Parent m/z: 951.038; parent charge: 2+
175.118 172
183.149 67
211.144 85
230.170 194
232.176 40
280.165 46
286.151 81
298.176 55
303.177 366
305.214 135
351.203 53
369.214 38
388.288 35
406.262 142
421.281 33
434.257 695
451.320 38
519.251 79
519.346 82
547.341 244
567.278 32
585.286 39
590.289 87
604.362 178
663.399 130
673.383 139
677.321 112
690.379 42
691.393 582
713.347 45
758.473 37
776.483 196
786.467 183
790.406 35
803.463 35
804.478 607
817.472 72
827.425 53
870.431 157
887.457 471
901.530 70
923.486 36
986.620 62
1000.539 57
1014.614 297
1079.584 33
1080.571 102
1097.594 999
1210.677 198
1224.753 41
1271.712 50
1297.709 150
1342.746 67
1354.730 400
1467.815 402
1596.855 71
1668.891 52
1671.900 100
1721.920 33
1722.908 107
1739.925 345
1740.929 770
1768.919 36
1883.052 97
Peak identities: 175.118 -> y1 +R | 303.177 -> y2 +Q | 519.251 -> y4 +SE | 590.289 -> y5 +A | 677.321 -> y6 +S | 790.406 -> y7 +L | 887.457 -> y8 +P | 1000.539 -> y9 +L | 1097.594 -> y10 +P | 1210.677 -> y11 +L | 1297.709 -> y12 +S | 1354.730 -> y13 +G | 1467.815 -> y14 +L | 434.257 -> b1 +(tmtpro)-E | 547.341 -> b2 +L | 604.362 -> b3 +G | 691.393 -> b4 +S | 804.478 -> b5 +L | 901.530 -> b6 +P | 1014.614 -> b7 +L | 1224.753 -> b9 +PL | 286.151 -> y2-NH3 | 870.431 -> y8-NH3 | 1079.584 -> y10-H2O | 1080.571 -> y10-NH3 | 673.383 -> b4-H2O | 786.467 -> b5-H2O | 406.262 -> a1 | 519.346 -> a2 | 663.399 -> a4 | 776.483 -> a5 | 986.620 -> a7 | 183.149 -> internal-LP-CO | 211.144 -> internal-LP | 280.165 -> internal-SLP-H2O | 298.176 -> internal-SLP | 369.214 -> internal-PLSA | 421.281 -> internal-LPLP | 585.286 -> internal-PLSASE | 305.214 -> tag ion
Candidate: (tmtpro)-ELGSLPLPLSASEQR [firm]
Modifications: a TMTpro tag on the N-terminus | Formula: C77[13C]7H142N20[15N]2O27 | Share of listed intensity explained: 77% | Bond coverage: 13 of 14 | Protein's organism: Mus musculus | Measured neutral mass: 1900.061 Da | Residues whose order the peaks leave open: S12-E13

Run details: The sample was taken from Mus musculus. Sample conditions: strain: C57BL/6J; genotype: wild type; mixed in run: ages 6, 15, 24 and 30 months. Proteins were subjected to digestion with trypsin. Instrument = Orbitrap Fusion Lumos.